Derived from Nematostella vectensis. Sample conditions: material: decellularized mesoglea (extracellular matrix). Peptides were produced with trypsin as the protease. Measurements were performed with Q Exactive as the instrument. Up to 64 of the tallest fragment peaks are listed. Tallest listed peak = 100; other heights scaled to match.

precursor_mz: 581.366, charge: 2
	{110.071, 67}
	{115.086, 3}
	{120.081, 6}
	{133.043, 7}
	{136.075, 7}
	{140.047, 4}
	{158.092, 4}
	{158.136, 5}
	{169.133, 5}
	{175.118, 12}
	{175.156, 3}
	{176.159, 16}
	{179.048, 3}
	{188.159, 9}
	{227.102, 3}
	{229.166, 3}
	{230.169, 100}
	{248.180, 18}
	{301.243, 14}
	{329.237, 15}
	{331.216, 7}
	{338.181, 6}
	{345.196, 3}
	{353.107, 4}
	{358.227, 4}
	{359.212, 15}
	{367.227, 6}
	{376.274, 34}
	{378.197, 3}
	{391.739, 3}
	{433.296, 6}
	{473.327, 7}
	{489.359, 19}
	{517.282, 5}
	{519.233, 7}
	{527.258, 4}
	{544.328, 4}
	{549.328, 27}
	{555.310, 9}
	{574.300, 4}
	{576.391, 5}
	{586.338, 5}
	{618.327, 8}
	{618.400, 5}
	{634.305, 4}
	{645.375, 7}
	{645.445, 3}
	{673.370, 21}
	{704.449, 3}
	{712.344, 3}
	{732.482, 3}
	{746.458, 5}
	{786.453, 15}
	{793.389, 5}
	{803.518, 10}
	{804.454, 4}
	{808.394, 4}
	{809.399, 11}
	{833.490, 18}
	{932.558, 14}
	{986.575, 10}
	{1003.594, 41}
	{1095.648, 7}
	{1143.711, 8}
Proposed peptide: (+229.16)-EASGVLK(+229.16)
Match confidence: 99%
Lower-ranked matches: nothing close
Modified residues: a TMT 6/10/11-plex tag on the N-terminus and a TMT 6/10/11-plex tag on K7
Molecular formula: C46[13C]8H94N10[15N]2O15
Monoisotopic mass: 1160.7171 Da
Explained intensity: 35%
Bonds covered: 6 of 6
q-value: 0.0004
Protein's organism: Nematostella vectensis
Observed mass: 1160.717 Da
Fragment ions: cleaved tag (230.169); a1 (331.216); y5-NH3++ (358.227); b1 (359.212); y1 (376.274); y2 (489.359); b3 (517.282); b4 (574.300); a5 (645.375); y4 (645.445); b5 (673.370); y5 (732.482); b6 (786.453); y6 (803.518)